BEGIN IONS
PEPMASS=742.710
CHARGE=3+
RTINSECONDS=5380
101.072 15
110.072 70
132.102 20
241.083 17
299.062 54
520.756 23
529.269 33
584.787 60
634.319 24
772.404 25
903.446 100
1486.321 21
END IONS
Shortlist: {"[TMT6plex]-EENLGMHQVLDQTLQEL": "90%"}
Molecular formula: C92[13C]4H157N24[15N]O33S
Calculated monoisotopic mass: 2225.1201 Da
Explained intensity: 73%
Cleavages seen: 6 of 16
Source protein: Tropomyosin 4a (tpm4a, F1R412)
Position in protein: 265-281
Organism: Danio rerio
Cleavage: one end was not made by the enzyme
Order not fixed by the main ion series: E1-G5, L10-E16
What each peak is:
132.102 y1+ +L
772.404 b5+
903.446 b6+ +M
520.756 b7++ +H
584.787 b8++ +Q
634.319 b9++ +V
101.072 imm Q
110.072 imm H

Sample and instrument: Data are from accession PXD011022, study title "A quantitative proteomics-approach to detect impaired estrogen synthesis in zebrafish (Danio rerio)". The sample is from Danio rerio. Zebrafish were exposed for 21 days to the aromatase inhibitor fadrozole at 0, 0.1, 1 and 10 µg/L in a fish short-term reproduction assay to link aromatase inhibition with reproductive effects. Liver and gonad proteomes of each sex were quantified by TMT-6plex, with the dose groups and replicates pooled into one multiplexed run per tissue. Sample details: material: liver; time: 21 days exposure. The protease here was trypsin. Tandem mass spectra were obtained on Q Exactive.